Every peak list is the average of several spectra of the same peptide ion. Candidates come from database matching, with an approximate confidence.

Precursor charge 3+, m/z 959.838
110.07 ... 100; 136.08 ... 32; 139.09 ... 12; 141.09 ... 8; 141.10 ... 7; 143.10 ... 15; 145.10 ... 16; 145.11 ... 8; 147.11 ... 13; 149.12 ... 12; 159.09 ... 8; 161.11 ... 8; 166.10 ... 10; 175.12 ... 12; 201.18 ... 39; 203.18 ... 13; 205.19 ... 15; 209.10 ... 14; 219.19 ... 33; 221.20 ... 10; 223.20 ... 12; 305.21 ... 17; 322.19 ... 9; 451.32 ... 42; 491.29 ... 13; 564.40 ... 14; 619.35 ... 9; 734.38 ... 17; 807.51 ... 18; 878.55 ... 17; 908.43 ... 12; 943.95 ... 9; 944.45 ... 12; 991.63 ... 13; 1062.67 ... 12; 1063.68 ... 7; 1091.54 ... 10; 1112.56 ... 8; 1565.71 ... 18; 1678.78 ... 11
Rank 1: (+304.21)-WQDGNSVTEEDIHALAGWLK(+304.21) - 0.99
Modified residues: an iTRAQ 8-plex tag on the N-terminus and an iTRAQ 8-plex tag on K20
Cleavages seen: 12 of 19
Order not fixed by the main ion series: G4-V7, T8-D11, G17-W18
Peak identities: 110.07 -> imm(H); 451.32 -> y1+; 807.51 -> y4+; 1565.71 -> b11+; 305.21 -> whole tag; 878.55 -> y5+; 734.38 -> b3+; 209.10 -> internal HA; 564.40 -> y2+; 991.63 -> y6+; 491.29 -> b1+; 1062.67 -> y7+; 908.43 -> b13++; 944.45 -> b14++ M+1; 1678.78 -> b12+; 1091.54 -> b7+; 619.35 -> b2+; 322.19 -> internal IHA; 943.95 -> b14++; 159.09 -> imm(W); 1063.68 -> y7+ M+1

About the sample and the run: organism=Escherichia coli. Fragmentation was carried out by HCD.